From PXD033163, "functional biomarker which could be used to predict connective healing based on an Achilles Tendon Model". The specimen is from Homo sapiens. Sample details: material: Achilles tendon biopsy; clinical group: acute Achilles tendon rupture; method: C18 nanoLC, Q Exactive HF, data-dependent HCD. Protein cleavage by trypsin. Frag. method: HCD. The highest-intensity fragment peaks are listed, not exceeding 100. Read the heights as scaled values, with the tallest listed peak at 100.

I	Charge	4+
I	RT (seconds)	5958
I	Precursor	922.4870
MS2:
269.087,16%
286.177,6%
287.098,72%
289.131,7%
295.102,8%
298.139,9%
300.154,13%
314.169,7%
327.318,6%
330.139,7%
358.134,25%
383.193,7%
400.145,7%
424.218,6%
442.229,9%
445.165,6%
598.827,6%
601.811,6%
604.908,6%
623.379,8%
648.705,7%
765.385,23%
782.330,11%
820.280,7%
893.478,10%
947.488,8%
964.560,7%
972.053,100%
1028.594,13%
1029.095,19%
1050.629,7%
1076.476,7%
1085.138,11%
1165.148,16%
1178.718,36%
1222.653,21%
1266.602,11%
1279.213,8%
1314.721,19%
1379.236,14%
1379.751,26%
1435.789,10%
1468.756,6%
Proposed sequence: DGNASGTTLLEALDC[+57.0215]ILPPTRPTDKPLRLPLQDV, 90%
Mods: carbamidomethylation on C15; Matched intensity: 68%; Cleavages seen: 14 of 33; Measured neutral mass: 3685.919 Da; Termini: one end was not made by the enzyme
Peak labels: 269.087 -> b3-18 | 287.098 -> b3 | 300.154 -> internal ALD | 314.169 -> internal LEA | 330.139 -> a4 | 358.134 -> b4 | 442.229 -> internal PTDK | 445.165 -> b5 | 972.053 -> y17^2+ | 1028.594 -> y18^2+ | 1029.095 -> y18^2+ iso1 | 1050.629 -> y9 | 1085.138 -> y19^2+ | 1165.148 -> y20^2+ | 1178.718 -> y10 | 1222.653 -> y21^2+ | 1279.213 -> y22^2+ | 1314.721 -> y23^2+ | 1379.236 -> y24^2+ | 1435.789 -> y25^2+